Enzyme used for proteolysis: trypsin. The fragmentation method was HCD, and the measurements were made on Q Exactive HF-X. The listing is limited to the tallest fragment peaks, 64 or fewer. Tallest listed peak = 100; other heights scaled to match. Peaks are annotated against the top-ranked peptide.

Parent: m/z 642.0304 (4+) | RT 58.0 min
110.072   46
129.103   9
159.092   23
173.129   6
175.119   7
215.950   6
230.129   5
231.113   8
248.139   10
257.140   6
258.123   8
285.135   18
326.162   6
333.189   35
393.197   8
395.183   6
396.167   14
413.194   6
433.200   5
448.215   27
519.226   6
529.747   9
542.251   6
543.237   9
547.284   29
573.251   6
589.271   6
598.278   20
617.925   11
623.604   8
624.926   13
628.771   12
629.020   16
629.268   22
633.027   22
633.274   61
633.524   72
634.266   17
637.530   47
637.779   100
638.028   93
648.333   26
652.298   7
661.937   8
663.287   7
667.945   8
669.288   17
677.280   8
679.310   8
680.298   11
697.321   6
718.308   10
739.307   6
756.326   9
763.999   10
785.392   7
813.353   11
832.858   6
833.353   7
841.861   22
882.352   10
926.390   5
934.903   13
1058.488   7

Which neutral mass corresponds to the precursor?
Take the m/z, subtract 1.00728, multiply what remains by 4, and you get 2564.092 Da.

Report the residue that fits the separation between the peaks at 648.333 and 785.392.
That is a gap of 137.059, so it matches histidine (H) (residue mass 137.059).

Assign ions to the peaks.
y1 +R: 175.119
y3 +GT: 333.189
y4 +D: 448.215
y5 +V: 547.284
y6 +T: 648.333
y7 +H: 785.392
y7²⁺: 393.197
y10 +GSE: 1058.488
y10²⁺: 529.747
y11²⁺ +H: 598.278
y14²⁺ +SND: 756.326
y15²⁺ +N: 813.353
y16²⁺ +G: 841.861
y17²⁺ +W: 934.903
y17³⁺: 623.604
y18³⁺ +H: 669.288
y19³⁺ +F: 718.308
y20⁴⁺ +H: 573.251
b3 +QFH: 413.194
b5 +FH: 697.321
y11-H2O²⁺: 589.271
y16-H2O²⁺: 832.858
y16-NH3²⁺: 833.353
y17-NH3²⁺: 926.390
b2-H2O: 258.123
b3-H2O: 395.183
b3-NH3: 396.167
b4-H2O: 542.251
b4-NH3: 543.237
b5-H2O: 679.310
b5-NH3: 680.298
b6-H2O²⁺: 433.200
b8-NH3²⁺: 519.226
b11-NH3²⁺: 677.280
b15-NH3²⁺: 882.352
a2: 248.139
p-H2O⁴⁺: 637.530
p-NH3⁴⁺: 637.779
int FH-CO: 257.140
int FH: 285.135
imm(H): 110.072
imm(W): 159.092
p-NH3⁴⁺ M+1: 638.028

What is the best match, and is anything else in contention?
* QFHFHWGNSNDHGSEHTVDGTR	99%